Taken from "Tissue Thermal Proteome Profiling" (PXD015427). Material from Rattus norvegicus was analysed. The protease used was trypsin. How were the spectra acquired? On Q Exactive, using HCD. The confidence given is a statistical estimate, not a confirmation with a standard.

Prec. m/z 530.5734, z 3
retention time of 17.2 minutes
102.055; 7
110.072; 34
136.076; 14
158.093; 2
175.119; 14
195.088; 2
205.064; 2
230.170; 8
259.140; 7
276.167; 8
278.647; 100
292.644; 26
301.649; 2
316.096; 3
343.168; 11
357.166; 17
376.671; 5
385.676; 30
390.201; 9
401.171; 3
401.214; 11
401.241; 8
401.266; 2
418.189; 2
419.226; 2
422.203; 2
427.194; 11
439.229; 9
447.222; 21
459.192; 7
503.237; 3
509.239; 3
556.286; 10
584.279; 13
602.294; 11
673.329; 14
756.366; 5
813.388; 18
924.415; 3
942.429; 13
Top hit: (+229.16)-C(+57.02)GHEGM(+15.99)AYYTR, firm
Chemical formula: C64[13C]4H101N18[15N]O21S2
Intensity explained: 67%
Backbone bonds with an ion: 10 of 10
Protein match: DNA-directed RNA polymerase I subunit RPA12 (Polr1h, Q6MFY5)
Residues: 87-97
Protein's organism: Rattus norvegicus
Order taken from the database: none
Explained peaks: {"102.055": "Imm-E", "110.072": "Imm-H", "136.076": "Imm-Y", "158.093": "y1-17", "175.119": "y1", "195.088": "int GH", "205.064": "int GM(+15.99)", "230.170": "whole tag", "259.140": "y2-17", "276.167": "y2", "292.644": "b3^2+", "301.649": "y4^2+", "357.166": "b4^2+", "376.671": "b5-18^2+", "385.676": "b5^2+", "390.201": "b1", "419.226": "a2", "422.203": "y3-17", "439.229": "y3", "447.222": "b2", "459.192": "b6^2+", "509.239": "precursor-64^3+", "556.286": "a3", "584.279": "b3", "602.294": "y4", "673.329": "y5", "756.366": "y6-64", "813.388": "y7-64", "924.415": "b7-64", "942.429": "y8-64"}